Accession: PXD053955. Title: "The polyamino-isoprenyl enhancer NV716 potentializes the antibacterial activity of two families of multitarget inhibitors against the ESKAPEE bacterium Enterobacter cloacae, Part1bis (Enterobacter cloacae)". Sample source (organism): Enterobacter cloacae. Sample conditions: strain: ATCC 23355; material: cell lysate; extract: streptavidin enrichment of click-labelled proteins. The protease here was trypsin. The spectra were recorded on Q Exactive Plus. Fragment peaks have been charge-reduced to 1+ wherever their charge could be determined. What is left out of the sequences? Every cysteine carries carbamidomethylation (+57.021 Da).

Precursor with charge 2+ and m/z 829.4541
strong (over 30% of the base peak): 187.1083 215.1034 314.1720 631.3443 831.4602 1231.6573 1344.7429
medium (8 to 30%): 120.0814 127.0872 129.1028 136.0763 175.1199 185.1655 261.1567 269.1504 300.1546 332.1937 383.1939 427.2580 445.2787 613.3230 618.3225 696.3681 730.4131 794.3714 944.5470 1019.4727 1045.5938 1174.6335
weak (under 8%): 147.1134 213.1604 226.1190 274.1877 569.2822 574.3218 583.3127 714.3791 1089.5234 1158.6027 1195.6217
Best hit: DVVIGETITVGELANK
Confidence: 0.99
Modifications: none | Elemental formula: C72H124N18O26 | Monoisotopic mass: 1656.8934 Da | Cleavages seen: 14 of 15 | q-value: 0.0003 | Precursor neutral mass: 1656.894 Da | Order not shown by the fragments: D1-V2
Fragment assignments:
ion	m/z
y(12)	1231.6573
b(2)	215.1034
b(3)	314.1720
y(8)	831.4602
y(6)	631.3443
a(2)	187.1083
y(13)	1344.7429
y(10)	1045.5938
y(9)	944.5470
y(7)	730.4131
y(1)-18	129.1028
y(11)	1174.6335
y(2)	261.1567
y(4)	445.2787
int(VI-28)	185.1655
b(4)	427.2580
y(3)	332.1937
int(IGE)	300.1546
b(6)	613.3230
b(12)-18	1195.6217
int(VI)	213.1604
y(5)	574.3218
y(1)	147.1134